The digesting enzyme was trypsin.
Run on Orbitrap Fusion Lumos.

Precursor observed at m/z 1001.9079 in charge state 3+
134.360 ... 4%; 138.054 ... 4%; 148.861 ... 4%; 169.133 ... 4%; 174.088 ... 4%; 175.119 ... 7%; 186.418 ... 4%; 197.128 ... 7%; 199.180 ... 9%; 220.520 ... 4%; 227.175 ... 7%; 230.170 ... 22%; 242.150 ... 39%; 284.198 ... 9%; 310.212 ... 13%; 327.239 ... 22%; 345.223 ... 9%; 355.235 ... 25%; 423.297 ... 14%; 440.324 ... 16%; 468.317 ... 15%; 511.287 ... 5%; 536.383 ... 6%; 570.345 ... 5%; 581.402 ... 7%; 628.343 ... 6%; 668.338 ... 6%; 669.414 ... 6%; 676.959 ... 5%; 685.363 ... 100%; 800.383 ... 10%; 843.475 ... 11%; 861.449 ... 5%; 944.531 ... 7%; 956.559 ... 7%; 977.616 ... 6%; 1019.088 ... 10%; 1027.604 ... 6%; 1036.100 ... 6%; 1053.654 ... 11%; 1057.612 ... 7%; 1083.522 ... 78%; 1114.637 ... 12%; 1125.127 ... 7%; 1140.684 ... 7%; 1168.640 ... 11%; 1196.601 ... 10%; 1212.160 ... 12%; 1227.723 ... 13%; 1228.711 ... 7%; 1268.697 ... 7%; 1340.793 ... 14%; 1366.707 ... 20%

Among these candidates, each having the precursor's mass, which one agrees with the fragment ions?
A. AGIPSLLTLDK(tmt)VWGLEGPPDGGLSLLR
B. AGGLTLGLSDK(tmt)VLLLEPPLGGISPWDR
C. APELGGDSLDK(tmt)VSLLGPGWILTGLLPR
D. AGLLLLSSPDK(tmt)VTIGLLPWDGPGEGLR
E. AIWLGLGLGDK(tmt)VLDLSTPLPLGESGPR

AGLLLLSSPDK(tmt)VTIGLLPWDGPGEGLR, labeled D.

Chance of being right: 0.99
Fragment assignments: 175.119 y1, 199.180 LL-CO internal, 227.175 LL internal, 230.170 tag ion, 242.150 b3, 284.198 GLL internal, 327.239 a4, 345.223 y3, 355.235 b4, 440.324 a5, 468.317 b5, 570.345 PDK(tmt) internal, 581.402 b6, 628.343 y6, 668.338 y7-NH3, 669.414 PDK(tmt)V internal, 685.363 y7, 800.383 y8, 1019.088 y17++, 1083.522 y10, 1125.127 y19++, 1168.640 y20++, 1196.601 y11, 1212.160 y21++, 1228.711 b22-NH3++, 1268.697 y22++, 1366.707 y13